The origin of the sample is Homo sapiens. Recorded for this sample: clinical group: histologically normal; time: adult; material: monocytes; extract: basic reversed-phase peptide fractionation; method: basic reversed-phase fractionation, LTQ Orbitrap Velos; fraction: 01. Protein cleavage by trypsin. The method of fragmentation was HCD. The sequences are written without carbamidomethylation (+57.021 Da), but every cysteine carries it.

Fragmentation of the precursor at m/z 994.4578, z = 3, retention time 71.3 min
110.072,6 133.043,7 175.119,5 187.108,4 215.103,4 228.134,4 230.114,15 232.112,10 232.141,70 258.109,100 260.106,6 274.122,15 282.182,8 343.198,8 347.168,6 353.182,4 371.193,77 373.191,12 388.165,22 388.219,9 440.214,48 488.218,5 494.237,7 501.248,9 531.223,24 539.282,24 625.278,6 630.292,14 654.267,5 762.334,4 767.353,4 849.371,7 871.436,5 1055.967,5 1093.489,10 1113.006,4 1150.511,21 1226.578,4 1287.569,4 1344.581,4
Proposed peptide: (+43.01)-DVLCVQIAGLCHDLGHGPFSHMFDGR
Assignment confidence: 0.99
Modifications: carbamylation on the N-terminus
Elemental formula: C128H193N39O38S3
Monoisotopic mass: 2980.3531 Da
Error: -0.5 ppm
Bonds covered: 16 of 25
From protein: Deoxynucleoside triphosphate triphosphohydrolase SAMHD1 (SAMHD1, Q9Y3Z3)
Residues: 195-220
Species: Homo sapiens
Precursor neutral mass: 2980.352 Da
Residues whose order the peaks leave open: D1-V2, Q6-I7, A8-L14, P18-F19
Ions assigned: 110.072 is imm H, 133.043 is imm C(cam), 175.119 is y1, 228.134 is VQ internal, 230.114 is a2, 232.112 is CV-CO internal, 232.141 is y2, 258.109 is b2, 260.106 is CV internal, 274.122 is LC internal, 343.198 is a3, 347.168 is y3, 353.182 is b3-H2O, 371.193 is b3, 373.191 is VLC internal, 388.165 is CVQ internal, 494.237 is y4, 501.248 is LCVQ internal, 531.223 is b4, 625.278 is y5, 630.292 is b5, 762.334 is y6, 849.371 is y7, 871.436 is b7, 1055.967 is y19++, 1093.489 is y9, 1150.511 is y10, 1287.569 is y11, 1344.581 is y12